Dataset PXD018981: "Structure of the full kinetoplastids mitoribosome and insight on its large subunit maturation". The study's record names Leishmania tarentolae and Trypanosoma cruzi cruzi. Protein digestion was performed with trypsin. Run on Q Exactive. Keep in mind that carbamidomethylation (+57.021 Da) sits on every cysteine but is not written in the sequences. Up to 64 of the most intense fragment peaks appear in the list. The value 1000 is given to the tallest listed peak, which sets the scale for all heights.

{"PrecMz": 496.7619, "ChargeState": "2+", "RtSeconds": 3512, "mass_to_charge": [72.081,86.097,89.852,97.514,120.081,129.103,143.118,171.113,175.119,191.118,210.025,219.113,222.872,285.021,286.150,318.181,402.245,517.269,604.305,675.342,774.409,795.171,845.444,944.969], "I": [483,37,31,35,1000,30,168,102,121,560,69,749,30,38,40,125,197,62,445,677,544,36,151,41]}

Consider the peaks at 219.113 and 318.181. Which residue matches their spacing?
The difference is 99.068, which corresponds to valine (V), residue mass 99.068.

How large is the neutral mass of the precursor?
991.509 Da, i.e. (m/z − 1.00728) × 2.

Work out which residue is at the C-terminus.
R = arginine.

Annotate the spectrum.
immonium F 120.081; b_2 219.113; y_6 675.342; a_2 191.118; y_7 774.409; immonium V 72.081; y_5 604.305; y_3 402.245; int. AV-CO 143.118; y_8 845.444; b_3 318.181; y_1 175.119; int. AV 171.113; y_4 517.269; y_2-NH3 286.150

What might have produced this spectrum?
FAVASDVQR (very high)

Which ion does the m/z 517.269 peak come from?
The peak at m/z 517.269 is the ion y_4, which here means the last 4 residues (DVQR), charge 1+.

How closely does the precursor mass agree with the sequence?
The calculated m/z equals 496.7616; accordingly, the error equals +0.6 ppm.

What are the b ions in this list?
b2 and b3.